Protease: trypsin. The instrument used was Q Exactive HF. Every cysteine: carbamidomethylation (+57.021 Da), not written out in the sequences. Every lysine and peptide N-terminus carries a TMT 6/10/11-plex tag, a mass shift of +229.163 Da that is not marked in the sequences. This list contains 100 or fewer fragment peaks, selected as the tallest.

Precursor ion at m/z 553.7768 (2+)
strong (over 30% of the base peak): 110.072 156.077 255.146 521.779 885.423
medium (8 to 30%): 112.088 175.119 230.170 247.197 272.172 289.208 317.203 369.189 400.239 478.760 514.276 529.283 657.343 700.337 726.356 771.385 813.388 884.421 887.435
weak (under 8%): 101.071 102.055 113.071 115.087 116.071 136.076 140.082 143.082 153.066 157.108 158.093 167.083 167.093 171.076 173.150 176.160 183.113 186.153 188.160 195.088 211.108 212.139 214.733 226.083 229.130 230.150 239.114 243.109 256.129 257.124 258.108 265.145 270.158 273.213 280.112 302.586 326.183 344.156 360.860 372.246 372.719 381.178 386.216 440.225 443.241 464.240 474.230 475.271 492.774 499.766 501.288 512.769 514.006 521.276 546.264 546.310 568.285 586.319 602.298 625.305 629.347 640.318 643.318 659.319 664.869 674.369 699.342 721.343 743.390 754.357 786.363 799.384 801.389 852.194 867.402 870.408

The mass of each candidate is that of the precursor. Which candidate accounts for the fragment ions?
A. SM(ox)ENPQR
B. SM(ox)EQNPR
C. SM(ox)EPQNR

B, that is, SM(ox)EQNPR.

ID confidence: 99%
Peak annotations:
ion	m/z
imm Q	101.071
imm E	102.055
imm R-NH3	112.088
y1-H2O	157.108
y1-NH3	158.093
y1	175.119
cleaved tag	230.170
y2-NH3	255.146
y2	272.172
a1	289.208
b1	317.203
y3-NH3	369.189
y3	386.216
b2-CH4SO	400.239
b2	464.240
y4	514.276
parent-CH4SO++	521.779
b3-CH4SO	529.283
y5-H2O	625.305
y5	643.318
b4-CH4SO	657.343
b4	721.343
y6-CH4SO	726.356
b5-CH4SO	771.385